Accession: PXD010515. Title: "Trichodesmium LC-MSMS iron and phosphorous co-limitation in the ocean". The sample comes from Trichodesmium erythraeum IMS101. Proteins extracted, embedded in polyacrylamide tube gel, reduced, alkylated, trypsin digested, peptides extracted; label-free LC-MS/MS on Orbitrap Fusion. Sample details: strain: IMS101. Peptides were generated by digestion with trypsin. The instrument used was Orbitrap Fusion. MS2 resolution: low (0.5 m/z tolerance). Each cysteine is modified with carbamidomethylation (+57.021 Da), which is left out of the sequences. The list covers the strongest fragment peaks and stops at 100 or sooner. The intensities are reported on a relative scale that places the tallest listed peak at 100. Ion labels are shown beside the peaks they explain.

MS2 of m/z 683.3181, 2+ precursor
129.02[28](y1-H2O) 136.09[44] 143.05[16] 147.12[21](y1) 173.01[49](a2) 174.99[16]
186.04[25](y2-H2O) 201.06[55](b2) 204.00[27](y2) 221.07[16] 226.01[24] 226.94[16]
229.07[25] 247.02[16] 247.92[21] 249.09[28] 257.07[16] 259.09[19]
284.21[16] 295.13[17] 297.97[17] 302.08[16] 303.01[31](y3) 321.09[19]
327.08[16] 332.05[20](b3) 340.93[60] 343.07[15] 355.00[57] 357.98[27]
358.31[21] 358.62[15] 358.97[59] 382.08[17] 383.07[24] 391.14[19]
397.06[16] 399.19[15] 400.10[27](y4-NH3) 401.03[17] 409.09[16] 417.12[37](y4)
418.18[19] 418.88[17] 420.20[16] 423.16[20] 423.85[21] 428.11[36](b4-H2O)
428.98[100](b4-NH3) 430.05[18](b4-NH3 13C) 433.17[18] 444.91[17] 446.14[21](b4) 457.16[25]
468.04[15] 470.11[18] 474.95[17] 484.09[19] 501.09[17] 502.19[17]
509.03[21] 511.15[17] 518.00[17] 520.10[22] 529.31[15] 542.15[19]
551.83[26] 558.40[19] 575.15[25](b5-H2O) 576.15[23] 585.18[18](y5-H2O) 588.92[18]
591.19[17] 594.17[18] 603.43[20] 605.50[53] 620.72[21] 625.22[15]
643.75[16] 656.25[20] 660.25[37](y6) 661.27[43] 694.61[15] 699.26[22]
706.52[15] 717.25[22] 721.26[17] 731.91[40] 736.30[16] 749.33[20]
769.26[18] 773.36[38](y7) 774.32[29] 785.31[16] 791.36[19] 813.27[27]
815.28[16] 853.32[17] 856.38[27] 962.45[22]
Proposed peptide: EAMNM[Oxidation]LGWNVGK
Confidence: near certain
Chemical formula: C58H92N16O18S2; Calculated mass: 1364.6217 Da; Matched intensity: 26%; Bond coverage: 9 of 11; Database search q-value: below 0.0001; Protein match: 4-hydroxy-tetrahydrodipicolinate synthase (dapA, Q118P2); Residues: 257-268; Precursor neutral mass: 1364.622 Da